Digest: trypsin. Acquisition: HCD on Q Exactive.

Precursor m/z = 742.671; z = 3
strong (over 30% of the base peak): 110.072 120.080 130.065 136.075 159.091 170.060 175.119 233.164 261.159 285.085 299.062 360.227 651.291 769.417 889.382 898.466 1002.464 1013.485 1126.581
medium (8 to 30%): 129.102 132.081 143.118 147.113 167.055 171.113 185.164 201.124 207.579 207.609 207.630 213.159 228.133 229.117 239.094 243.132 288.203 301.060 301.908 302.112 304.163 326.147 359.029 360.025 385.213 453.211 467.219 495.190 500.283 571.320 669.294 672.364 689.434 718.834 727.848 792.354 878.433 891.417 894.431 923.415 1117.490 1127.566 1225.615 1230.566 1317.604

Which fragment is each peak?
175.119 → y1
304.163 → y2
467.219 → y3
669.294 → y4
889.382 → y6
1002.464 → y7
1117.490 → y8
1230.566 → y9
1317.604 → y10
302.112 → b2
651.291 → y4-H2O
326.147 → y4-H2O^2
718.834 → y11-H2O^2
495.190 → internal NDQH
110.072 → Imm-H
136.075 → Imm-Y
159.091 → Imm-W

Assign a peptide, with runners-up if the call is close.
WDINDQHSLDIGYW(+15.99)YER
Assignment confidence: 0.90
Other possibilities: n/a